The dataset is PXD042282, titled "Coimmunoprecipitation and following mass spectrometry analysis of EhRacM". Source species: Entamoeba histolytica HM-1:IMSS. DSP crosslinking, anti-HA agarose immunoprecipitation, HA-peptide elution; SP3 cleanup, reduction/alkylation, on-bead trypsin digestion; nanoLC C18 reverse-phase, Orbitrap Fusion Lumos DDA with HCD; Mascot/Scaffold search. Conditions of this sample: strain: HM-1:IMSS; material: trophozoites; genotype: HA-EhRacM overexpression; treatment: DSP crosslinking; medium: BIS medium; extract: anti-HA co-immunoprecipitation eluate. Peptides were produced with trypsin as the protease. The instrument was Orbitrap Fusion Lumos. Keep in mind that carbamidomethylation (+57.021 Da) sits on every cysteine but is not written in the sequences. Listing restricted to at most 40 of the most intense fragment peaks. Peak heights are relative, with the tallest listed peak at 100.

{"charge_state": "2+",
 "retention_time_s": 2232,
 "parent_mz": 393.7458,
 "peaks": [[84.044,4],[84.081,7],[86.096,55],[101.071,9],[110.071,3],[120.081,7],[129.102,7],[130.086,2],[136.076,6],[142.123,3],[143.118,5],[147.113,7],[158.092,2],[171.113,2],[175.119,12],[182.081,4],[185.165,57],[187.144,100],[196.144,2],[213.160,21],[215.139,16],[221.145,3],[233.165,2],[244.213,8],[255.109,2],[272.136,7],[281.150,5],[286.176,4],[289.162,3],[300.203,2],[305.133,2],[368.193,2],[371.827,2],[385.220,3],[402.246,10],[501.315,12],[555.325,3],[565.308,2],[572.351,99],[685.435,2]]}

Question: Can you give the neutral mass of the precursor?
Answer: M = (m/z − 1.00728) × 2 = 785.477 Da.

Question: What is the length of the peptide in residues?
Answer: A total of 7 residues.

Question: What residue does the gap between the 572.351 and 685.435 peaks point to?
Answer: The match is leucine or isoleucine (L/I): gap 113.084, residue mass 113.084.

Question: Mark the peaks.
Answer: 175.12 (y1 +R) | 289.16 (y2 +N) | 402.25 (y3 +I) | 501.32 (y4 +V) | 572.35 (y5 +A) | 685.44 (y6 +I) | 215.14 (b2 +TI) | 286.18 (b3 +A) | 158.09 (y1-NH3) | 272.14 (y2-NH3) | 385.22 (y3-NH3) | 555.33 (y5-NH3) | 187.14 (a2) | 143.12 (internal AV-CO) | 171.11 (internal AV) | 185.17 (internal VI-CO) | 213.16 (internal VI) | 86.10 (imm(L/I))

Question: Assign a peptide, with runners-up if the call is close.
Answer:
1) TIAVINR | confident, 99%

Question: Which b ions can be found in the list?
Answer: b2 and b3.

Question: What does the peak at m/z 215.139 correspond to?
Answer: The peak at m/z 215.139 belongs to b2, i.e. the first 2 residues (TI), charge 1+.